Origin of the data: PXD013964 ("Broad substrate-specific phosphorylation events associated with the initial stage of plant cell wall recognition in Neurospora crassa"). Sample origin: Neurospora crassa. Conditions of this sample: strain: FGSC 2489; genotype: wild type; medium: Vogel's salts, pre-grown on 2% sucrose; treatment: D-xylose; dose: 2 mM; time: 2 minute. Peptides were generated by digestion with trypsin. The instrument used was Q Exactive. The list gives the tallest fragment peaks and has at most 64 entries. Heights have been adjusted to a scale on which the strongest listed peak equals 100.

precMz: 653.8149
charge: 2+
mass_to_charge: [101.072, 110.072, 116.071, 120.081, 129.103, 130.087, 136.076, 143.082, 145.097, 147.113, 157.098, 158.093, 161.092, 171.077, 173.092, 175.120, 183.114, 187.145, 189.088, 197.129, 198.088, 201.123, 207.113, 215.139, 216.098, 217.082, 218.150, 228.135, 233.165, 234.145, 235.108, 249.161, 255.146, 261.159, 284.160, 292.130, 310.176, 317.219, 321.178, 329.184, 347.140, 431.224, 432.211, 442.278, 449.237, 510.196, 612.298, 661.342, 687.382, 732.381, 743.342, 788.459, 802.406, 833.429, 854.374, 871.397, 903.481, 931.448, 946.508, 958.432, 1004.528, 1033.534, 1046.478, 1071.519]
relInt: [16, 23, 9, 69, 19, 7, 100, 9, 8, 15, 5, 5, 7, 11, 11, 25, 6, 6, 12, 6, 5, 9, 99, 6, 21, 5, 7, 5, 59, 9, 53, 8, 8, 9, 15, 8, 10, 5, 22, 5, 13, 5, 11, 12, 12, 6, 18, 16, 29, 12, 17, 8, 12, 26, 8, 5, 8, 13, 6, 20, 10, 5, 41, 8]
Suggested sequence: FIDEDGNEVIR, fairly confident, 90%
Modifications: none
Chemical formula: C56H87N15O21
Precursor error: -3.7 ppm
Matched intensity: 25%
Cleavages seen: 5 of 10
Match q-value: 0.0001
Protein match: Methionine permease (NCU04942, Q7S3S5)
Position in protein: 513-523
Protein's organism: Neurospora crassa
Neutral mass: 1305.615 Da
Explained peaks: y1 at 175.12, y6 at 687.38, y7 at 802.41, y8 at 931.45, y9 at 1046.48, b2 at 261.16, y1-NH3 at 158.09, a2 at 233.17, imm. F at 120.08
Probable co-eluting peptide: AYLSQMYQSSK [z=2] - y1 at 147.11, y2 at 234.15, b2 at 235.11, y3 at 321.18, y4 at 449.24, y5 at 612.30, y6 at 743.34, y7 at 871.40, y8 at 958.43, y9 at 1071.52